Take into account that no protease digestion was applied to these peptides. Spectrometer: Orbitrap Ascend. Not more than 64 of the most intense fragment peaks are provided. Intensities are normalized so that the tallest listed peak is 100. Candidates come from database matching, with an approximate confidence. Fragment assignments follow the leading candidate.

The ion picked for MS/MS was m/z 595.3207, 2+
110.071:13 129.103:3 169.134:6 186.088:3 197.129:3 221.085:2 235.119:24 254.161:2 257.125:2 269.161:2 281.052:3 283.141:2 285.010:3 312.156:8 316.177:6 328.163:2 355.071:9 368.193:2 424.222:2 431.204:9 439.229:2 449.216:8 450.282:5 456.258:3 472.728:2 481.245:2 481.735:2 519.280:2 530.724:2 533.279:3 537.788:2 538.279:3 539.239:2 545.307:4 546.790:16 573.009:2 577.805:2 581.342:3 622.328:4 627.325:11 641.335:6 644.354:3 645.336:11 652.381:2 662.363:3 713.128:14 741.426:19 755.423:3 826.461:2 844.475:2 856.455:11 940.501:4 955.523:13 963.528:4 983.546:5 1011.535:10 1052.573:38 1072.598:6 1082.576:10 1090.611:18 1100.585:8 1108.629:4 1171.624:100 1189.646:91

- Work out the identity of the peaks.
    545.307 y6
  741.426 y8 +PV
  856.455 y9 +D
  955.523 y10 +V
  1052.573 y11 +P
  235.119 b2 +HP
  449.216 b4 +VD
  645.336 b6 +PV
  844.475 b8 +KA
  1100.585 b11 +NAA
  328.163 y4-H2O
  316.177 b3-H2O
  431.204 b4-H2O
  627.325 b6-H2O
  755.423 b7-H2O
  826.461 b8-H2O
  940.501 b9-H2O
  1011.535 b10-H2O
  1082.576 b11-H2O
  1072.598 a11
  257.125 internal ANA
  312.156 internal PVD
  581.342 internal PVKANA
  110.071 Imm-H

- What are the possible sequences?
    HPVDPVKANAAA: 99%

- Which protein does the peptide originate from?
  Splicing regulator ARVCF (ARVCF, O00192), residues 369 to 380.

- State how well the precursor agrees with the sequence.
  The deviation from the calculated m/z of 595.3198 is +1.4 ppm.